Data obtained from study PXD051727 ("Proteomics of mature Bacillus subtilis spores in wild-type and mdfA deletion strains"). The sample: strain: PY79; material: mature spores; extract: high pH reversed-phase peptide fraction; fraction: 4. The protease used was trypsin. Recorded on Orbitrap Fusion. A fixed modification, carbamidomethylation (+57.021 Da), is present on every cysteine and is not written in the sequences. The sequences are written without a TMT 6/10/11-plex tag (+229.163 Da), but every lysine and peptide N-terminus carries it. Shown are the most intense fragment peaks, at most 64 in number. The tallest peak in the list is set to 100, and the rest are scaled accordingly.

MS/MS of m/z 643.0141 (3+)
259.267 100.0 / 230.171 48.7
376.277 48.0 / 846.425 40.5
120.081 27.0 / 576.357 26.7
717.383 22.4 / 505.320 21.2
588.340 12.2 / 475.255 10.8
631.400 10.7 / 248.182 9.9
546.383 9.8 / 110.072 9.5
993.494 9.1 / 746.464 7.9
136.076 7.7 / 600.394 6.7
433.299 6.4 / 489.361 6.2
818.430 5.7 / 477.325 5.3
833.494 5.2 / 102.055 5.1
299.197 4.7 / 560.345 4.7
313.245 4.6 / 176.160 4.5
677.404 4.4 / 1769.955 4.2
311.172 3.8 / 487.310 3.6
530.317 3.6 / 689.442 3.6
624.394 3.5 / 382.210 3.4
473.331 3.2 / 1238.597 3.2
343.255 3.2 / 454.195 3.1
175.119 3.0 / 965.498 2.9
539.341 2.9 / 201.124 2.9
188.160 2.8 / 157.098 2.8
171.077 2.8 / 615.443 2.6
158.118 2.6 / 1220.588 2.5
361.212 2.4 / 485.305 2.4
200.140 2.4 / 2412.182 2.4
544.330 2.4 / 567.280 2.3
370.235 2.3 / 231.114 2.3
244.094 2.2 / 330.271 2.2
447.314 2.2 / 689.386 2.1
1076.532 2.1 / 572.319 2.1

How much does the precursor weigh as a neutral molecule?
By the relation M = (m/z − 1.00728) × 3, M is 1926.020 Da.

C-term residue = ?
The residue is lysine (K).

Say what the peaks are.
376.28 is y1 +K, 505.32 is y2 +E, 576.36 is y3 +A, 689.44 is y4 +L, 746.46 is y5 +G, 833.49 is y6 +S, 361.21 is b1 +M, 475.26 is b2 +N, 588.34 is b3 +I, 717.38 is b4 +E, 846.43 is b5 +E, 993.49 is b6 +F, 1238.60 is b9 +TSG, 487.31 is y2-H2O, 1076.53 is b7-H2O, 1220.59 is b9-H2O, 560.35 is a3, 689.39 is a4, 818.43 is a5, 965.50 is a6, 102.06 is imm E, 120.08 is imm F, 230.17 is intact tag

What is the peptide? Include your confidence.
MNIEEFTSGLAEK (prob. 99%)